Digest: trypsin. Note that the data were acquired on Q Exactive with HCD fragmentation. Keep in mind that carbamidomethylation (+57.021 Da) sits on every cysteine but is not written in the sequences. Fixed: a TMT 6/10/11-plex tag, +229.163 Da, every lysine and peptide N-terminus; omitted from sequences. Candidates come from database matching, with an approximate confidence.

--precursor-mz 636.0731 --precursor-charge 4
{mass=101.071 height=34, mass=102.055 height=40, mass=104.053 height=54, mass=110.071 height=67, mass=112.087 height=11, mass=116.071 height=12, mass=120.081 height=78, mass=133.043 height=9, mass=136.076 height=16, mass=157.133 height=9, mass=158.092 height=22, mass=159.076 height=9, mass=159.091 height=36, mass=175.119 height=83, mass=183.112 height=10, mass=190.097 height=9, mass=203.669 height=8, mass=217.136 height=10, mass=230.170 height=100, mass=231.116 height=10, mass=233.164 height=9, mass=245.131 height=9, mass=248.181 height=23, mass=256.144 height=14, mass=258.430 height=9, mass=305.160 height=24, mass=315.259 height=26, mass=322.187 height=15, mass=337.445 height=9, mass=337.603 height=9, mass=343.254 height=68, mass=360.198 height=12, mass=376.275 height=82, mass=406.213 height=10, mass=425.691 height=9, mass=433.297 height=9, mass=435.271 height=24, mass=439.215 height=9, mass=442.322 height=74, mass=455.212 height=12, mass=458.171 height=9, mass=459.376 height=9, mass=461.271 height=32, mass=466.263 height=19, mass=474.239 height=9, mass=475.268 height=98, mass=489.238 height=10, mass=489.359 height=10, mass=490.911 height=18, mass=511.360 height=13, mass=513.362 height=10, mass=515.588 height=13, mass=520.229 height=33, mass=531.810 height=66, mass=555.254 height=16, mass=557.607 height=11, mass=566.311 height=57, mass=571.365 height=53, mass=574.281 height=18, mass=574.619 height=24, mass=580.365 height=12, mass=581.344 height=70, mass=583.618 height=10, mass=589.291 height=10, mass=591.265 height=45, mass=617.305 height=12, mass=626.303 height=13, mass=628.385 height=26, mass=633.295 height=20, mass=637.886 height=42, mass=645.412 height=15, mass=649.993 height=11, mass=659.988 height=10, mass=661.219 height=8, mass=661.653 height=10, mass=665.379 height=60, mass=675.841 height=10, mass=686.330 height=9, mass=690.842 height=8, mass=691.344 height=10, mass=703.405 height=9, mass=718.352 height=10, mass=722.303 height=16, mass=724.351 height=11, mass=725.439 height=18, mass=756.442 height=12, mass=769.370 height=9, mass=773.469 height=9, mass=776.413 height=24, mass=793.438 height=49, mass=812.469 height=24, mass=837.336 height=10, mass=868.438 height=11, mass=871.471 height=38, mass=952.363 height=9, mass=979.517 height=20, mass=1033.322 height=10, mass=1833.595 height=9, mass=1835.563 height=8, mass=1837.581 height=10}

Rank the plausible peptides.
* LGIPDSHIVLMLADDMACNAR	0.99

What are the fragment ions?
104.053 -> Imm-M | 110.071 -> Imm-H | 112.087 -> Imm-R-NH3 | 133.043 -> Imm-C(cam) | 158.092 -> y1-NH3 | 175.119 -> y1 | 230.170 -> cleaved tag | 315.259 -> a1 | 343.254 -> b1 | 360.198 -> y3 | 466.263 -> b7-H2O^2+ | 475.268 -> b7^2+ | 513.362 -> b3 | 520.229 -> y4 | 531.810 -> b8^2+ | 581.344 -> b9^2+ | 591.265 -> y5 | 637.886 -> b10^2+ | 703.405 -> b11^2+ | 722.303 -> y6 | 725.439 -> b5 | 812.469 -> b6 | 837.336 -> y7 | 952.363 -> y8

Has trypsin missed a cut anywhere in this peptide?
Zero.

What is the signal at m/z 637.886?
m/z 637.886 is due to b10^2+, that is, the first 10 residues (LGIPDSHIVL), charge 2+.